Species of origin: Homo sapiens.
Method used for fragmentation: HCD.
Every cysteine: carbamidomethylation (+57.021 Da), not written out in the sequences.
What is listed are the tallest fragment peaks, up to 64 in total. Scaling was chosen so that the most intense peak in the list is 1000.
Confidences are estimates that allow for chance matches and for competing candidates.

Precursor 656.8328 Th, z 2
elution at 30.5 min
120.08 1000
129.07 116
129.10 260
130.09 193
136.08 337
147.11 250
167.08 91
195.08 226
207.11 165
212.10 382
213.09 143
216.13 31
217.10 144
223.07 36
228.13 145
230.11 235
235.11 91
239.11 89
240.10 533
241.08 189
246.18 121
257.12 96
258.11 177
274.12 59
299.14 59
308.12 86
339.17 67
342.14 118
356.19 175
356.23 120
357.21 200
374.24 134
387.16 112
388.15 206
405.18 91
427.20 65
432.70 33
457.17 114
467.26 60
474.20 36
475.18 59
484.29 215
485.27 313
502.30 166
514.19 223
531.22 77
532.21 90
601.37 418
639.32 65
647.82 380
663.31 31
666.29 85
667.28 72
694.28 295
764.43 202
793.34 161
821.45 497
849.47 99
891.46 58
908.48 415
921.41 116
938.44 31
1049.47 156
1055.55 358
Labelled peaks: y1 at 147.11, y2 at 246.18, y3 at 374.24, y4 at 502.30, y5 at 601.37, y6 at 764.43, y7 at 821.45, y8 at 908.48, y9 at 1055.55, b2 at 258.11, b3 at 405.18, y1-H2O at 129.10, y1-NH3 at 130.09, y3-H2O at 356.23, y3-NH3 at 357.21, y4-H2O at 484.29, y4-NH3 at 485.27, y8-NH3 at 891.46, b2-H2O at 240.10, b2-NH3 at 241.08, b3-H2O at 387.16, b3-NH3 at 388.15, b4-H2O at 474.20, b4-NH3 at 475.18, b5-H2O at 531.22, b5-NH3 at 532.21, b6-H2O at 694.28, b7-H2O at 793.34, b8-H2O at 921.41, b9-H2O at 1049.47, a2 at 230.11, precursor-H2O++ at 647.82, int. FS-CO at 207.11, int. FS-H2O at 217.10, int. VQ at 228.13, int. FS at 235.11, int. QQ at 257.12, int. SGY at 308.12, int. VQQ at 356.19, immonium F at 120.08, immonium Y at 136.08
Proposed peptide: QEFSGYVQQVK - 0.99
Modified residues: none
Elemental formula: C59H89N15O19
Calculated monoisotopic mass: 1311.6459 Da
Precursor error: +3.9 ppm
Share of listed intensity explained: 80%
Taxon: Homo sapiens
Order taken from the database: Q1-E2